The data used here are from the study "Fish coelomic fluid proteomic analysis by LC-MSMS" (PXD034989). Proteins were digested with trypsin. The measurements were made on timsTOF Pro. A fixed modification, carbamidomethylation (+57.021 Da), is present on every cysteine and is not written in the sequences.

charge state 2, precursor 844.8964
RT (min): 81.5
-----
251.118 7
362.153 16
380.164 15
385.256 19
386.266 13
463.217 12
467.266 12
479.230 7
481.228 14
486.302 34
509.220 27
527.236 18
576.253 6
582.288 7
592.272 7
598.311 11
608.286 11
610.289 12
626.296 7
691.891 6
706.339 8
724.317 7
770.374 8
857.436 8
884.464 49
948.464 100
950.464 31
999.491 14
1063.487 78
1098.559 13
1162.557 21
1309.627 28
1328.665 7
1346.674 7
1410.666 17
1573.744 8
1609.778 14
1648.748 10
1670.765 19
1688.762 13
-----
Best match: MFTFVDPM[+15.9949]SMTPLR, 50% or MFTFVDPMSM[+15.9949]TPLR, 45%
Precursor neutral mass: 1687.778 Da
Assigned peaks, assuming the first: 251.118 a2 | 362.153 b3-H2O | 380.164 b3 | 385.256 y3 | 463.217 internal-TFVD | 486.302 y4 | 509.220 b4-H2O | 527.236 b4 | 608.286 b5-H2O | 626.296 b5 | 770.374 y13-H2O^2+ | 884.464 y8-CH4SO | 948.464 y8 | 999.491 y9-CH4SO | 1063.487 y9 | 1098.559 y10-CH4SO | 1162.557 y10 | 1309.627 y11 | 1346.674 y12-CH4SO | 1410.666 y12